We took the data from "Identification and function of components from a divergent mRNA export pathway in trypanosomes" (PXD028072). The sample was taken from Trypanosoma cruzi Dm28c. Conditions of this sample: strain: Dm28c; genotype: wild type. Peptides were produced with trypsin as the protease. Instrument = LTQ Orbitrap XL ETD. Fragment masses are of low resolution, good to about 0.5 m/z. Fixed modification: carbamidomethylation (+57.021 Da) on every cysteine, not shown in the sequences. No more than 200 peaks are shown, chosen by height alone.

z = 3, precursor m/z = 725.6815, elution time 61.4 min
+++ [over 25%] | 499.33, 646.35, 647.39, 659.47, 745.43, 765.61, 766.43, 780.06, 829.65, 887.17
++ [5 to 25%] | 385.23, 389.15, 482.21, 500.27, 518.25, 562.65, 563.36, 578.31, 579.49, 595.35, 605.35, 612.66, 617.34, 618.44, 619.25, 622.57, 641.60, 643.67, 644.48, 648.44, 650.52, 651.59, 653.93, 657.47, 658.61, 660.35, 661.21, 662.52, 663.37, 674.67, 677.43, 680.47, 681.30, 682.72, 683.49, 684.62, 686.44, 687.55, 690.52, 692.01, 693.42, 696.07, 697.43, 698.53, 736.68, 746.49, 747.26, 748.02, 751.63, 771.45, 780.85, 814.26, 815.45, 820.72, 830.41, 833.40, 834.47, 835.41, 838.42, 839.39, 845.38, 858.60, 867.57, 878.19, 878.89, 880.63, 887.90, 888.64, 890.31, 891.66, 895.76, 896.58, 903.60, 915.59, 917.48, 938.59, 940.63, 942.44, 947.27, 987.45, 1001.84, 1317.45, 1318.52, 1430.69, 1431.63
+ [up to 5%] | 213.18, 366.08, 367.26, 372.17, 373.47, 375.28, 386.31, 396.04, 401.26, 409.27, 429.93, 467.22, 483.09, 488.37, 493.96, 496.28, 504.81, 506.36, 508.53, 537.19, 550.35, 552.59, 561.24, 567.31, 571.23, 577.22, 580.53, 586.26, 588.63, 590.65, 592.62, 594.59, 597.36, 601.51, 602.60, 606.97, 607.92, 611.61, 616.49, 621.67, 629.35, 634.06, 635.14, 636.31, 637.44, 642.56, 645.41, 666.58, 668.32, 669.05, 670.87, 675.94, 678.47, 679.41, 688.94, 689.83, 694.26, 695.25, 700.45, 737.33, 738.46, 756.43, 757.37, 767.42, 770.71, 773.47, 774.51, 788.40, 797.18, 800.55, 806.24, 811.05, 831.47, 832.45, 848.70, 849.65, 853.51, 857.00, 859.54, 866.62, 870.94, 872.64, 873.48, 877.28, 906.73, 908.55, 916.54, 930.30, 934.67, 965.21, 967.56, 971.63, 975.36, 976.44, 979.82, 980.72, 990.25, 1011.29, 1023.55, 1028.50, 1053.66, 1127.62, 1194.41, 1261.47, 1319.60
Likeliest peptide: [Acetyl]-SSWDVSM[Oxidation]SNHAGLVFNPIR
Confidence: 99%
Modified residues: acetylation on the N-terminus and oxidation on M7 | Theoretical neutral mass: 2174.0215 Da | Precursor error: +0.5 ppm | Bonds covered: 13 of 18 | Measured neutral mass: 2174.023 Da
Interpreted peaks:
- y(3) +PIR, 385.23
- y(4) +N, 499.33
- y(5) +F, 646.35
- y(6) +V, 745.43
- y(7) +L, 858.60
- y(8) +G, 915.59
- y(10)++ +HA, 562.65
- y(13)++ +M[Oxidation]SN, 736.68
- y(14)++ +S, 780.06
- y(15)++ +V, 829.65
- y(16)++ +D, 887.17
- y(18)+++ +SW, 682.72
- b(4), 518.25
- b(5) +V, 617.34
- b(10)++, 595.35
- b(12) +AG, 1317.45
- b(12)++, 659.47
- b(13) +L, 1430.69
- b(14)++ +V, 765.61
- y(17)+++ or y(12)-H2O++, 653.93
- y(3) M+1, 386.31
- b(5) M+1, 618.44
- y(6) M+1, 746.49
- y(7) M+1, 859.54
- y(8) M+1, 916.54
- b(12) M+1, 1318.52
- b(13) M+1, 1431.63